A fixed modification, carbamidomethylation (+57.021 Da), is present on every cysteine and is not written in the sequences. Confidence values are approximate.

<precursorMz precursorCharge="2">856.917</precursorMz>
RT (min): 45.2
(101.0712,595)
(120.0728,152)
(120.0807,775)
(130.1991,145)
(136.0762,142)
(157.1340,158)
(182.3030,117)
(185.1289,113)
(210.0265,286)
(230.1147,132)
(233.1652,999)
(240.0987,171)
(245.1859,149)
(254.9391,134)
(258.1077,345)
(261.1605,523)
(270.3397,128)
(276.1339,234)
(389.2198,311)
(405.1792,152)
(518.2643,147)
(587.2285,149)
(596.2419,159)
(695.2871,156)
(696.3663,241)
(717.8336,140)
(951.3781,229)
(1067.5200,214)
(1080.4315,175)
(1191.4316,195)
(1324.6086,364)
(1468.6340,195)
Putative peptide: LFQEQQNEGHGEALL
How sure: 85%
Modified residues: none
Calculated mass: 1711.8166 Da
Matched intensity: 73%
Specificity: one end was not made by the enzyme
Order not fixed by the main ion series: L1-F2, Q6-E8, G9-A13
Peak labels:
233.1652: a2
120.0807: immonium F
101.0712: immonium Q
261.1605: b2
1324.6086: y12
258.1077: int QE
389.2198: b3
696.3663: y7
276.1339: int FQ
1067.5200: y10
1468.6340: b13
240.0987: int QE-H2O
157.1340: int AL-CO
405.1792: int FQE
245.1859: y2
518.2643: b4
717.8336: y13-H2O^2
230.1147: int QE-CO
185.1289: int AL

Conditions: The proteins had been digested by trypsin. Mass spectrometer Q Exactive, fragmentation HCD.